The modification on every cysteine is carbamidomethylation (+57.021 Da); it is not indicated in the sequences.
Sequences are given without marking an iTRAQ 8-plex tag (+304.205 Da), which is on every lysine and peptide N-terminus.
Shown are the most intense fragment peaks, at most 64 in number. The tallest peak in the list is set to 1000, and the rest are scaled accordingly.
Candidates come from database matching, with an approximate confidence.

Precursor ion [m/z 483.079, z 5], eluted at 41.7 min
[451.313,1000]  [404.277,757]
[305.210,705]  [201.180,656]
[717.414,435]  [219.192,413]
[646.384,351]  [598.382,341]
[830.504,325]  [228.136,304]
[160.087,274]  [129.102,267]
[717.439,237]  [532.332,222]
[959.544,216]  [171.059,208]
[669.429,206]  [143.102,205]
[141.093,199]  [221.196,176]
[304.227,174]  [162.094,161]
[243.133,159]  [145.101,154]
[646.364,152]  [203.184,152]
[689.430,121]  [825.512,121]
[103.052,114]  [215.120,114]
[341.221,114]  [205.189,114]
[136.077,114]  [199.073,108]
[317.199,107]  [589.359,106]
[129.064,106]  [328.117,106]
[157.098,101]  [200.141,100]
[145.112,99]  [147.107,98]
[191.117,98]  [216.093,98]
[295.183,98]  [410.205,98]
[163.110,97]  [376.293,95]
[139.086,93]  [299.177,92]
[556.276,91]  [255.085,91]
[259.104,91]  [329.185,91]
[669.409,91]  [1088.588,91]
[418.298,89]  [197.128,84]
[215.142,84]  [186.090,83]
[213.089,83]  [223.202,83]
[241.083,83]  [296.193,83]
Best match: VQGGALEESQLVAGVAFK
Match confidence: confident, 99%
Runners-up: none close
Modified residues: only the fixed ones
Chemical formula: C94[13C]14H179N27[15N]2O32
Calculated mass: 2410.3681 Da
Matched intensity: 43%
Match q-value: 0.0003
Protein match: T-complex protein 1 subunit eta (Cct7, P80313)
Location: 200-217
Organism: Mus musculus
Annotation: y1+ (451.313), b1+ (404.277), intact tag (305.210), b5+ (717.414), b4+ (646.384), y2+ (598.382), b6+ (830.504), VAG internal (228.136), b2+ (532.332), b7+ (959.544), y3+ (669.429), y5+ (825.512), b3+ (589.359), a1+ (376.293), b8+ (1088.588)

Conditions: The analysed material came from Mus musculus. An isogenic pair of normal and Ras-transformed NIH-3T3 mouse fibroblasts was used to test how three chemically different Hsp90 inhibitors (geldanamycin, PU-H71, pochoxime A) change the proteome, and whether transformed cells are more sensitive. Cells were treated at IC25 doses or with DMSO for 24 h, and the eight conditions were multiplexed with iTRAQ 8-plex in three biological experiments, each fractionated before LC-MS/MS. Recorded for this sample: material: cultured fibroblast cells; time: 24 h treatment; medium: DMEM with 10% fetal bovine serum; mixed in run: normal NIH-3T3 and Ras-transformed NIH-3T3 cells treated with vehicle (DMSO), geldanamycin, PU-H71 or pochoxime A. Proteins were digested with trypsin. Analysis was carried out on TripleTOF 5600.